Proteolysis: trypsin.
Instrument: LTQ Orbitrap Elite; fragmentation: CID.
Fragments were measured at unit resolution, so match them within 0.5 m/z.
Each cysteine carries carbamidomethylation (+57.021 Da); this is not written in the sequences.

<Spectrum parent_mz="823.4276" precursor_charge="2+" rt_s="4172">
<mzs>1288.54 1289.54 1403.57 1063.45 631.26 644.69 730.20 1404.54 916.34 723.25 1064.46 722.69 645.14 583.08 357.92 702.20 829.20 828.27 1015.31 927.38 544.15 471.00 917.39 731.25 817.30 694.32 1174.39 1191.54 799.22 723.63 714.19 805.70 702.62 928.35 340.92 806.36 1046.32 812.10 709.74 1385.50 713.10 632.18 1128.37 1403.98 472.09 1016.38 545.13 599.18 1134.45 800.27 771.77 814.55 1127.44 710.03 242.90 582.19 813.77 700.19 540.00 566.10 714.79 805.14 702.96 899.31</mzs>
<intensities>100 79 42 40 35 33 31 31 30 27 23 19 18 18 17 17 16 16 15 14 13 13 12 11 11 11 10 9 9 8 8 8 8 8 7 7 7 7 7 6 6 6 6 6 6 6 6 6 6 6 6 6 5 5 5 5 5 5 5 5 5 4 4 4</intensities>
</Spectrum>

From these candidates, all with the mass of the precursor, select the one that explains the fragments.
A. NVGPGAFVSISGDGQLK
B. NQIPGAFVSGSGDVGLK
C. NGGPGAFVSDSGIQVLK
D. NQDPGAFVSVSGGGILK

Option: D; peptide: NQDPGAFVSVSGGGILK.

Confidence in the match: 99%
Peak assignments: 242.90 = b2 | 340.92 = b3-NH3 | 357.92 = b3 | 544.15 = y6 | 545.13 = y6 isotope | 566.10 = b6-NH3 | 583.08 = b6 | 631.26 = y7 | 632.18 = y7 isotope | 644.69 = y14²⁺ | 702.20 = a7 or y15²⁺ | 713.10 = b7-NH3 | 730.20 = b7 or y8 | 799.22 = y9-H2O | 812.10 = b8-NH3 | 817.30 = y9 | 829.20 = b8 | 916.34 = y10 | 917.39 = y10 isotope | 1015.31 = b10 | 1016.38 = b10 isotope | 1046.32 = y11-NH3 | 1063.45 = y11 | 1064.46 = y11 isotope | 1134.45 = y12 | 1174.39 = y13-NH3 | 1191.54 = y13 | 1288.54 = y14 | 1289.54 = y14 isotope | 1385.50 = y15-H2O | 1403.57 = y15